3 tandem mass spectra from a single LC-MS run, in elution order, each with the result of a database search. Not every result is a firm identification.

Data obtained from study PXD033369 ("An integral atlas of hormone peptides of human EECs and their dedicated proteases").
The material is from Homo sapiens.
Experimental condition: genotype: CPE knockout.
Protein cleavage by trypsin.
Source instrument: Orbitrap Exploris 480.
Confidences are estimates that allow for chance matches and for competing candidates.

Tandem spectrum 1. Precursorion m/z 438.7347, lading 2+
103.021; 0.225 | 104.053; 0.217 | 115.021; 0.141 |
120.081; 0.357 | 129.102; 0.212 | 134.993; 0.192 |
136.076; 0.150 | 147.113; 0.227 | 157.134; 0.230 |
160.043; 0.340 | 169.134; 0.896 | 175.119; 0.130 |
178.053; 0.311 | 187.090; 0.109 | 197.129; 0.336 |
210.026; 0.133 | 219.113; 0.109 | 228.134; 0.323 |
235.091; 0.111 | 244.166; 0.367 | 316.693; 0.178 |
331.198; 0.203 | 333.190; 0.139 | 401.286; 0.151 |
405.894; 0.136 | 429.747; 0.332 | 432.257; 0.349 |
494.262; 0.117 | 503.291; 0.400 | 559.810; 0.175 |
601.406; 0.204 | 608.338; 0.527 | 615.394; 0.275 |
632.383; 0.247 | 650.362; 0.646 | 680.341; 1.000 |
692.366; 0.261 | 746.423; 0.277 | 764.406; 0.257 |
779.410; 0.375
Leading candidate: PVWYSPK
Confidence: 99%
Theoretical neutral mass: 875.4541 Da; Matched intensity: 34%
Fragment ions: 129.102 (y1-H2O); 136.076 (immonium Y); 147.113 (y1); 169.134 (a2); 197.129 (b2); 244.166 (y2); 331.198 (y3); 494.262 (y4); 680.341 (y5); 779.410 (y6)

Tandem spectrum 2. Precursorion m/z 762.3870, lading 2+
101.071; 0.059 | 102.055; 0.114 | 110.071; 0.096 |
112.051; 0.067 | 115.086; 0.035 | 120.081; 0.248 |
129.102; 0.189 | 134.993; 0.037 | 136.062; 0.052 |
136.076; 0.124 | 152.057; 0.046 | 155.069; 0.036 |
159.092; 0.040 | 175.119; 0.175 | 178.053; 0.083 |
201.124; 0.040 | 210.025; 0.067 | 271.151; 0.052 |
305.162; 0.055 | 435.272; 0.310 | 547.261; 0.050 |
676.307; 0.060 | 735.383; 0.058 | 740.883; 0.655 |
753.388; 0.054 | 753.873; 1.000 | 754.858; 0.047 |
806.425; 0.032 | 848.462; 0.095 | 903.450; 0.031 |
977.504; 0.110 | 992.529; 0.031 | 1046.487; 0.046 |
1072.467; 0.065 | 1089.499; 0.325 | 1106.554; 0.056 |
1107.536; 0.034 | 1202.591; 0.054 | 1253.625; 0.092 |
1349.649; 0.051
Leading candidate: [Carbamyl]-ARFEELNADLFR
Confidence: 80%
Fragment ions: 102.055 (immonium E); 120.081 (immonium F); 175.119 (y1); 271.151 (b2); 305.162 (y2-NH3); 435.272 (y3); 547.261 (b4); 676.307 (b5); 735.383 (y6); 753.388 (precursor-H2O²⁺); 753.873 (precursor-NH3²⁺); 848.462 (y7); 977.504 (y8); 1072.467 (b9-NH3); 1089.499 (b9); 1106.554 (y9); 1202.591 (b10); 1253.625 (y10); 1349.649 (b11)

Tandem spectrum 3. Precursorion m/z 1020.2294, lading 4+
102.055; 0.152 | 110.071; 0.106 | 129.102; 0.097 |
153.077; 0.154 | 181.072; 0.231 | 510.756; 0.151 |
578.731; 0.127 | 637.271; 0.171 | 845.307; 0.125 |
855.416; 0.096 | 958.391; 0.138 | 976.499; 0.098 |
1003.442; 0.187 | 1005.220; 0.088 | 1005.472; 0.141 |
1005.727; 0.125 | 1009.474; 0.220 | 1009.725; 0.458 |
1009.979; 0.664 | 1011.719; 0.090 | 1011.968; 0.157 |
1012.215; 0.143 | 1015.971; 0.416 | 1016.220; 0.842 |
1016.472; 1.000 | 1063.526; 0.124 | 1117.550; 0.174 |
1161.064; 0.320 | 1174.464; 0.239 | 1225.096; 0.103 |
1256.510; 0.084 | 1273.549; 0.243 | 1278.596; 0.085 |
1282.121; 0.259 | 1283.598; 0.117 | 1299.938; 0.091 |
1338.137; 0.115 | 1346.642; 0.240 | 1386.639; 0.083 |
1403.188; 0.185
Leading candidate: unidentified